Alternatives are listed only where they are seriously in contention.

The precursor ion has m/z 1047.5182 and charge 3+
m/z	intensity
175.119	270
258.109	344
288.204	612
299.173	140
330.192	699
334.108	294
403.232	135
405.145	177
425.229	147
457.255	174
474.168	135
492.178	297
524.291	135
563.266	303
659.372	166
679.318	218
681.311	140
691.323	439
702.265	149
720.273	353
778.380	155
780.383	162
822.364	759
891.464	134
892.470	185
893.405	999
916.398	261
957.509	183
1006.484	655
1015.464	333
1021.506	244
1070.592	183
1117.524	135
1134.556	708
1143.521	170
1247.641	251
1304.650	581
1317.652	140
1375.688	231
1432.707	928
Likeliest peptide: AM[+15.9949]DASPMPVVGAINGPAIGAGLQLAMQC[+57.0215]DLR
P(correct): 99%
Formula: C132H222N38O42S4
Theoretical neutral mass: 3139.5287 Da
Intensity explained: 67%
Cleavages seen: 18 of 30
Protein's organism: Mycobacterium tuberculosis
What each peak is:
175.119	270	y1
258.109	344	unknown
288.204	612	y2
299.173	140	int(AIN)
330.192	699	unknown
334.108	294	b3
403.232	135	y3
405.145	177	b4
425.229	147	unknown
457.255	174	unknown
474.168	135	b5-H2O
492.178	297	b5
524.291	135	int(PMPVV)
563.266	303	y4
659.372	166	unknown
679.318	218	unknown
681.311	140	unknown
691.323	439	y5
702.265	149	b7-H2O
720.273	353	b7
778.380	155	unknown
780.383	162	unknown
822.364	759	y6
891.464	134	unknown
892.470	185	unknown
893.405	999	y7
916.398	261	b9
957.509	183	unknown
1006.484	655	y8
1015.464	333	b10
1021.506	244	unknown
1070.592	183	unknown
1117.524	135	y9-NH3
1134.556	708	unknown
1143.521	170	b12
1247.641	251	unknown
1304.650	581	y11
1317.652	140	unknown
1375.688	231	y12
1432.707	928	y13

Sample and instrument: Sample source (organism): Mycobacterium tuberculosis H37Rv. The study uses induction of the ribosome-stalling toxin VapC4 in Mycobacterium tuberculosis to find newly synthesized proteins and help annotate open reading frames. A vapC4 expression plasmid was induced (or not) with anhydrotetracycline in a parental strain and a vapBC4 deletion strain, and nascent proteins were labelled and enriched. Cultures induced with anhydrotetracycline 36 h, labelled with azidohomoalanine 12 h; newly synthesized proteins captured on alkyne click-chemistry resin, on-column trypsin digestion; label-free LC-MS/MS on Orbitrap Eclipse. Protease for the digest: trypsin. Spectrometer: Orbitrap Eclipse.